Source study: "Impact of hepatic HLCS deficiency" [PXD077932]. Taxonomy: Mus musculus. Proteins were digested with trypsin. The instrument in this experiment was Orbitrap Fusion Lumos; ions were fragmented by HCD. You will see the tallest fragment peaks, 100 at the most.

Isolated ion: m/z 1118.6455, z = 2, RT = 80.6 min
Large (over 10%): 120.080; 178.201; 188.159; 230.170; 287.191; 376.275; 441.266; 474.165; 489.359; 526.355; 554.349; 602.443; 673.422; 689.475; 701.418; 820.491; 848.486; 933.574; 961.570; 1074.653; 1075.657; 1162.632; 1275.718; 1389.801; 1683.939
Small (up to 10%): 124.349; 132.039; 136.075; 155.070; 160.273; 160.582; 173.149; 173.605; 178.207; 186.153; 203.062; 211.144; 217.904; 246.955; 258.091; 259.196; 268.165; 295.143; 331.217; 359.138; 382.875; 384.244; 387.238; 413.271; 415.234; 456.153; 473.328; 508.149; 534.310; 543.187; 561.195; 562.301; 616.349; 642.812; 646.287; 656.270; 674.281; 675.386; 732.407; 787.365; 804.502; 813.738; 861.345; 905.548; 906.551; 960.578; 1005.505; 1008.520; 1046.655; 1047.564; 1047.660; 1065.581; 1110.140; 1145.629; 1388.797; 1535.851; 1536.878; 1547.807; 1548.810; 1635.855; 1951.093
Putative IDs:
  [TMT6plex]-GPGLFFILPC[Carbamidomethyl]TDSLIK[TMT6plex] (0.99)
Modifications: a TMT 6/10/11-plex tag on the N-terminus, carbamidomethylation on C10 and a TMT 6/10/11-plex tag on K16
Calculated mass: 2235.2743 Da
Explained intensity: 80%
Organism: Mus musculus
Observed mass: 2235.276 Da
Stretches of unproven order: none
What each peak is:
* 848.486 = b6+
* 961.570 = b7+
* 1162.632 = y8+
* 230.170 = tag ion
* 376.275 = y1+
* 701.418 = b5+
* 1075.657 = b8+ isotope
* 1074.653 = b8+
* 689.475 = y4+
* 554.349 = b4+
* 526.355 = a4+
* 820.491 = a6+
* 489.359 = y2+
* 287.191 = b1+
* 441.266 = b3+
* 1275.718 = y9+
* 933.574 = a7+
* 673.422 = a5+
* 474.165 = int PC[Carbamidomethyl]TD
* 120.080 = imm(F)
* 602.443 = y3+
* 1065.581 = y7+
* 804.502 = y5+
* 562.301 = int PGLFF
* 268.165 = int PGL
* 1548.810 = b12+ isotope
* 259.196 = a1+
* 675.386 = int PGLFFI
* 674.281 = int PC[Carbamidomethyl]TDSL
* 1388.797 = y10+
* 561.195 = int PC[Carbamidomethyl]TDS
* 295.143 = int FF
* 1547.807 = b12+
* 413.271 = a3+
* 905.548 = y6+
* 258.091 = int PC[Carbamidomethyl]
* 1046.655 = a8+
* 359.138 = int PC[Carbamidomethyl]T
* 1047.564 = y7-H2O+
* 1110.140 = precursor-NH3++
* 384.244 = b2+
* 211.144 = int LP
* 415.234 = int PGLF